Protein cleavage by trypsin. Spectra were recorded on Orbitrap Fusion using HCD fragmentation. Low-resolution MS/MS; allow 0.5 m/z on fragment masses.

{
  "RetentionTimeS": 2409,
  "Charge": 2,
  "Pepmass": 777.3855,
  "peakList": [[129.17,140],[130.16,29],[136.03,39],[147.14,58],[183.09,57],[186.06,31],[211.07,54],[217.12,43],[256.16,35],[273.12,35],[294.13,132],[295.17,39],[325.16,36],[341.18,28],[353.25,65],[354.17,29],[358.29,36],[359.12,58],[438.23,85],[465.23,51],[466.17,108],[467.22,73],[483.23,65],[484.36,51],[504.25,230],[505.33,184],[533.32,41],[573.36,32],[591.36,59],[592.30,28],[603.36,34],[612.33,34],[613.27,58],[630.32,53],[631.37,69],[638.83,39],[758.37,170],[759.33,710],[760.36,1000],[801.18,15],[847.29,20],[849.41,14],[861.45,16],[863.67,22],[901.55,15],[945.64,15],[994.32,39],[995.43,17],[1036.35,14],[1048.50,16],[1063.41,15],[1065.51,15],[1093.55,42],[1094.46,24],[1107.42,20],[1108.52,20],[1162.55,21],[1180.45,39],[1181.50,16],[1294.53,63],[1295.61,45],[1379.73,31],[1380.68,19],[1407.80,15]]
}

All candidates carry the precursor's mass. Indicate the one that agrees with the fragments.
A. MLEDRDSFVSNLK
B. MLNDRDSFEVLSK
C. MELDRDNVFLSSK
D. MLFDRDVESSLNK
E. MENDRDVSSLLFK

A, namely MLEDRDSFVSNLK. Series b and y, matched ions: 11 for A, 5 for B, 7 for C, 5 for D and 4 for E.

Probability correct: 99%
Annotation:
129.17,y1-18
147.14,y1
217.12,a2
533.32,y9(2+)
760.36,b6
847.29,b7
994.32,b8
995.43,b8 M+1
1093.55,b9
1094.46,b9 M+1
1180.45,b10
1181.50,b10 M+1
1294.53,b11
1295.61,b11 M+1
1379.73,a12